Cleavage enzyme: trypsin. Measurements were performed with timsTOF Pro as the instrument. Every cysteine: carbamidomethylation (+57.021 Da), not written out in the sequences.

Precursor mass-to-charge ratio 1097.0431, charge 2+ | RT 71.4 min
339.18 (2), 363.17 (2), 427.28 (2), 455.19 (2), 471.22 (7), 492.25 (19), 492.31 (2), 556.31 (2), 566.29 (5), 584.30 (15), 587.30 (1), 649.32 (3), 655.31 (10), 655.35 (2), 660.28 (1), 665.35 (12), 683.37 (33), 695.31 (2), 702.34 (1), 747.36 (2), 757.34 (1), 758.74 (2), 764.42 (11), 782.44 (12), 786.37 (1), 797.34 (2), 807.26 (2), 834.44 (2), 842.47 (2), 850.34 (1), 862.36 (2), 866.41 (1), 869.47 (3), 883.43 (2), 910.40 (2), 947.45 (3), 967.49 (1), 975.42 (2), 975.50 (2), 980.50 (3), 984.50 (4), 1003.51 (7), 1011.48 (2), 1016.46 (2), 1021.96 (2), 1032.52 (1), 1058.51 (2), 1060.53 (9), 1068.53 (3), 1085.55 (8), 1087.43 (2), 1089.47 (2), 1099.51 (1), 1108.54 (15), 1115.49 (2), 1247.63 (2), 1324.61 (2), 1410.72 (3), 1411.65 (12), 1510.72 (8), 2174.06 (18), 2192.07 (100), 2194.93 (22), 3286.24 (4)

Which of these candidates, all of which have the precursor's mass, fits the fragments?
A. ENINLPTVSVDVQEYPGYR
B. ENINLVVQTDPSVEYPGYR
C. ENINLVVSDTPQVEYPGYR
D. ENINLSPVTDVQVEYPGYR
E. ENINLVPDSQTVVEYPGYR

Option C: ENINLVVSDTPQVEYPGYR. Counting the matched b and y ions gives 7 for A, 11 for B, 17 for C, 8 for D and 9 for E.

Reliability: 0.99
Assignments: 471.22 b4 | 492.25 y4 | 556.31 a5 | 566.29 b5-H2O | 584.30 b5 | 655.31 y5 | 683.37 b6 | 782.44 b7 | 866.41 y7-NH3 | 869.47 b8 | 883.43 y7 | 975.50 y17 2+ | 984.50 b9 | 1011.48 y8 | 1032.52 y18 2+ | 1085.55 b10 | 1108.54 y9 | 1324.61 y11 | 1411.65 y12 | 1510.72 y13